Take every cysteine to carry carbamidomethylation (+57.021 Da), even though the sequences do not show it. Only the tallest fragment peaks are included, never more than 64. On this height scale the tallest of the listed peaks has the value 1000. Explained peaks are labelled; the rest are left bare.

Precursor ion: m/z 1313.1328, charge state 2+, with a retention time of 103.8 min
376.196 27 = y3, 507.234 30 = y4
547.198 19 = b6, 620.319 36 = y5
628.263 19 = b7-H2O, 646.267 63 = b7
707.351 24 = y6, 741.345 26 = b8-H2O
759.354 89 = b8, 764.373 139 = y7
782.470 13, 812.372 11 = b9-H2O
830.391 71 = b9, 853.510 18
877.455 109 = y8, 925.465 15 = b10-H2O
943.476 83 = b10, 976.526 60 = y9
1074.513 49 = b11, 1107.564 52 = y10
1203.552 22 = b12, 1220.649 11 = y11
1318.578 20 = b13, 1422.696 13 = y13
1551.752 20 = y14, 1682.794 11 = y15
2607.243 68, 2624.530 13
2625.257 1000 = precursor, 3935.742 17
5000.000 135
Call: GDSTGEVIALMEDSLMVLGSLMSNR, very strong, 99%
Modifications: none; Chemical formula: C108H185N29O40S3; Matched intensity: 88%; Observed mass: 2624.251 Da

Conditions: Origin (species): Adineta vaga. Conditions of this sample: material: whole animal soluble protein extract. Peptides were produced with trypsin as the protease. Spectra were acquired on timsTOF Pro.